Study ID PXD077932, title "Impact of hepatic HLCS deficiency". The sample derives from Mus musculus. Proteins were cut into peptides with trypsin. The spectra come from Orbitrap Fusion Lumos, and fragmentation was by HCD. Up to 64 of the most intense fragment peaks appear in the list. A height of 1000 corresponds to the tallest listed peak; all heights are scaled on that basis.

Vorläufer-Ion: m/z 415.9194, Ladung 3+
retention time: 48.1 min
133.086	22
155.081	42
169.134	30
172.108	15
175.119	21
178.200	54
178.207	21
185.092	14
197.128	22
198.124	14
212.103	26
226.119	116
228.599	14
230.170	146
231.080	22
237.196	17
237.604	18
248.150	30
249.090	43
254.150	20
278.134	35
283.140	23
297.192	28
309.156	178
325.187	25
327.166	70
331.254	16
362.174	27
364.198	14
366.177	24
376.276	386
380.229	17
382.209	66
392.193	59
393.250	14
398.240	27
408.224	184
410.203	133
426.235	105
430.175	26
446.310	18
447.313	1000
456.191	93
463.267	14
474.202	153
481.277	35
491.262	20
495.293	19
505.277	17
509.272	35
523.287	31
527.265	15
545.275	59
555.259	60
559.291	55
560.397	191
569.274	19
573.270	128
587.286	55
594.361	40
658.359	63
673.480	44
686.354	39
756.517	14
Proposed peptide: VPGATM[Oxidation]LLAK[TMT6plex] (0.99)
Theoretical neutral mass: 1244.7365 Da; Matched intensity: 72%; Bond coverage: 8 of 9; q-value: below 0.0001; From protein: Methylmalonate-semialdehyde/malonate-semialdehyde dehydrogenase [acylating], mitochondrial (Aldh6a1, Q9EQ20); Protein positions: 214-223; Organism: Mus musculus; Observed mass: 1244.736 Da; Residues the ladder does not order: V1-P2
Identified fragments: 155.081 (internal PG), 169.134 (a2), 197.128 (b2), 226.119 (internal PGA), 230.170 (intact tag), 231.080 (internal TM[Oxidation]-H2O), 249.090 (internal TM[Oxidation]), 254.150 (b3), 297.192 (a4), 325.187 (b4), 327.166 (internal PGAT), 362.174 (internal TM[Oxidation]L), 376.276 (y1), 398.240 (a5), 408.224 (b5-H2O), 426.235 (b5), 447.313 (y2), 474.202 (internal PGATM[Oxidation]), 509.272 (b6-CH4SO), 545.275 (a6), 555.259 (b6-H2O), 560.397 (y3), 573.270 (b6), 587.286 (internal PGATM[Oxidation]L), 658.359 (a7), 673.480 (y4), 686.354 (b7), 756.517 (y5-CH4SO)